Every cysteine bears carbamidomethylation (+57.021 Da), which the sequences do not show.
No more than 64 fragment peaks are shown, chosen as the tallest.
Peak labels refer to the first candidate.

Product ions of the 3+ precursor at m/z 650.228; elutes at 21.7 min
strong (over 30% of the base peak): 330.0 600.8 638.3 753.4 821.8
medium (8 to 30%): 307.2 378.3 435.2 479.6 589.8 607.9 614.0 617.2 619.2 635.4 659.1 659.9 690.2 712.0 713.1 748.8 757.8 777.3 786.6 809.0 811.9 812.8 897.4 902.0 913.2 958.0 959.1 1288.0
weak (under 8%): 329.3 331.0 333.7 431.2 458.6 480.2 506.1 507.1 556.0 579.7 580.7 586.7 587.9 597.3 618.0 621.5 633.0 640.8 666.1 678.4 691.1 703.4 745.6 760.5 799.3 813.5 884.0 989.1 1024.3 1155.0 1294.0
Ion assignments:
mz,ion
307.2,y2
378.3,y3
435.2,y4
333.7,y6^2
753.4,y7
586.7,y11^2
619.2,b5
690.2,b6
777.3,b7
757.8,b14^2
786.6,b15^2
821.8,b16^2
902.0,b17^2
589.8,b11-H2O^2
748.8,b14-H2O^2
812.8,b16-H2O^2
431.2,a4
691.1,b6+i
Sequences that fit:
1. PNCSCASDGSCSCAGACK (confidence 0.99)
PTMs: only the fixed ones; Molecular formula: C69H113N25O31S5; Theoretical neutral mass: 1947.6638 Da; Matched intensity: 36%; Cleavages seen: 9 of 17; Precursor neutral mass: 1947.662 Da; Cleavage: one end was not made by the enzyme; Order taken from the database: P1-C5, D8-C11, C13-A14

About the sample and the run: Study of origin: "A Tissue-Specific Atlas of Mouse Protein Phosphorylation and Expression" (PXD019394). The sample analysed here came from Mus musculus. Sample conditions: run type: fraction series; material: testis; extract: phosphopeptides, SCX-IMAC enrichment; fraction: 3. Cleaved with trypsin. The instrument was LTQ Orbitrap, and the fragmentation method was CID. Fragment tolerance: 0.5 m/z.